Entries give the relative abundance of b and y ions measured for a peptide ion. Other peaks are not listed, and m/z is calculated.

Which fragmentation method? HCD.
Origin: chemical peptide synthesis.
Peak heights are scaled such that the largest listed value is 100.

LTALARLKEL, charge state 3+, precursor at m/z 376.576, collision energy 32
132.102 22 y1
215.139 12 b2
261.145 3 y2
286.176 6 b3
365.235 6 y6++
389.239 7 y3
421.777 19 y7++
434.292 4 b8++
457.295 19 y8++
498.814 3 b9++
502.324 2 y4
507.819 8 y9++
626.398 5 b6
658.425 12 y5
729.462 100 y6
842.546 85 y7
913.583 18 y8

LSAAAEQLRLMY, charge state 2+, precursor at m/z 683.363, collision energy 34
182.081 32 y1
201.123 58 b2
272.160 41 b3
313.122 16 y2
343.198 22 b4
414.235 13 b5
470.764 17 b9++
527.306 7 b10++
543.277 3 b6
582.307 39 y4
583.305 6 y10++
671.336 3 b7
695.391 38 y5
823.449 54 y6
940.521 26 b9
952.492 78 y7
1023.529 100 y8
1053.605 13 b10
1094.566 61 y9
1165.603 46 y10
1184.646 4 b11
1252.635 39 y11

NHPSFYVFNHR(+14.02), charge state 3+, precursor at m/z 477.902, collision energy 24
189.135 6 y1
220.622 1 y3++
252.109 45 b2
294.156 16 y4++
326.194 7 y2
343.690 6 y5++
423.201 1 b7++
425.222 4 y6++
440.236 24 y3
498.756 6 y7++
542.272 4 y8++
583.262 19 b5
587.305 61 y4
590.799 100 y9++
659.328 1 y10++
686.373 21 y5
746.326 34 b6
845.394 13 b7
849.437 8 y6
992.462 1 b8
996.505 3 y7
1083.537 1 y8

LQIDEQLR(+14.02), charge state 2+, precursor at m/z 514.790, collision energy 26
189.135 3 y1
242.150 64 b2
302.219 3 y2
337.677 1 y5++
355.234 4 b3
394.219 2 y6++
430.277 4 y3
458.248 6 y7++
559.320 10 y4
674.347 37 y5
787.431 100 y6
915.489 3 y7

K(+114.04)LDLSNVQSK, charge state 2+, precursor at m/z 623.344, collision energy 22
147.113 5 y1
234.145 16 y2
356.229 42 b2
362.203 14 y3
461.272 4 y4
471.256 14 b3
575.315 7 y5
584.340 19 b4
662.347 26 y6
671.372 6 b5
775.431 25 y7
785.415 4 b6
884.484 13 b7
890.458 100 y8
1003.542 15 y9
1012.542 16 b8
1099.574 6 b9

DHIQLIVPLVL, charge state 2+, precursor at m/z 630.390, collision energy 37
132.102 10 y1
231.170 25 y2
253.093 28 b2
344.254 2 y3
360.706 8 b6++
366.177 30 b3
410.240 6 b7++
441.307 8 y4
458.766 2 b8++
494.236 49 b4
540.376 2 y5
607.320 100 b5
720.404 89 b6
819.472 85 b7
916.525 5 b8
1029.609 6 b9

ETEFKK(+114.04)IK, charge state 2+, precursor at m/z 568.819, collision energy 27
147.113 53 y1
231.098 23 b2
260.197 17 y2
360.140 23 b3
389.253 20 y5++
453.774 42 y6++
502.335 41 y3
504.298 100 y7++
630.430 53 y4
777.498 59 y5
877.441 18 b6
906.541 49 y6
990.525 38 b7

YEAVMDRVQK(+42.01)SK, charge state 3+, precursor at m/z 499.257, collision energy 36
147.113 20 y1
234.145 37 y2
293.113 49 b2
364.150 10 b3
394.243 21 y6++
404.250 23 y3
451.756 6 y7++
517.277 44 y8++
532.309 6 y4
566.811 41 y9++
602.329 100 y10++
631.377 6 y5
666.851 33 y11++
787.478 10 y6
902.505 17 y7
1033.546 47 y8
1132.614 7 y9
1203.651 1 y10

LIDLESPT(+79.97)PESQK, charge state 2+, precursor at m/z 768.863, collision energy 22
147.113 15 y1
227.175 29 b2
342.202 58 b3
362.203 12 y3
455.286 29 b4
584.329 55 b5
588.299 26 y5
655.779 19 y11++
671.361 31 b6
768.414 10 b7
866.366 76 y7
953.398 100 y8
1082.440 42 y9
1195.524 14 y10
1310.551 45 y11

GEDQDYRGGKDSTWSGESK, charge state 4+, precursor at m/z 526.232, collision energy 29
147.113 1 y1
187.071 21 b2
234.145 13 y2
254.124 2 y5++
302.098 3 b3
420.209 5 y4
507.241 14 y5
519.915 18 y14+++
558.257 6 y15+++
600.943 14 y16+++
639.285 100 y17+++
693.320 9 y6
705.300 3 b13++
779.368 3 y14++
794.368 3 y7
836.882 6 y15++
841.856 2 b15++
881.400 3 y8
996.427 4 y9

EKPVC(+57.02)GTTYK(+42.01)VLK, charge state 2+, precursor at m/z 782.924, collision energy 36
147.113 19 y1
258.145 11 b2
260.197 25 y2
355.198 3 b3
359.265 13 y3
454.266 5 b4
529.371 24 y4
556.294 7 y9++
654.355 19 y11++
718.403 2 y12++
793.482 15 y6
894.529 11 y7
951.551 43 y8
1036.477 6 b9
1111.582 100 y9
1210.650 22 y10
1307.703 33 y11

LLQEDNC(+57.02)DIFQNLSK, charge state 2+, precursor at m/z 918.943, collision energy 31
147.113 12 y1
227.175 34 b2
234.145 51 y2
347.229 23 y3
355.234 29 b3
461.272 55 y4
484.277 8 b4
562.774 2 y9++
589.330 43 y5
599.304 6 b5
713.346 5 b6
736.399 100 y6
805.859 5 y13++
849.483 34 y7
873.377 3 b7
964.510 36 y8
988.404 10 b8
1101.488 6 b9
1124.541 29 y9
1238.583 30 y10
1248.557 2 b10
1353.610 47 y11
1376.615 1 b11
1482.653 42 y12
1610.712 10 y13
1723.796 1 y14

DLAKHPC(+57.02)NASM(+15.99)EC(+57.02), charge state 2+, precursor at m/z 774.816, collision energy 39
179.048 100 y1
229.118 53 b2
300.155 13 b3
308.091 17 y2
411.700 2 b7++
428.250 4 b4
455.126 9 y3
468.721 7 b8++
504.240 3 b9++
542.159 3 y4
547.756 3 b10++
565.309 15 b5
662.362 2 b6
822.393 3 b7
936.436 4 b8
984.322 3 y8
1007.473 7 b9
1094.505 4 b10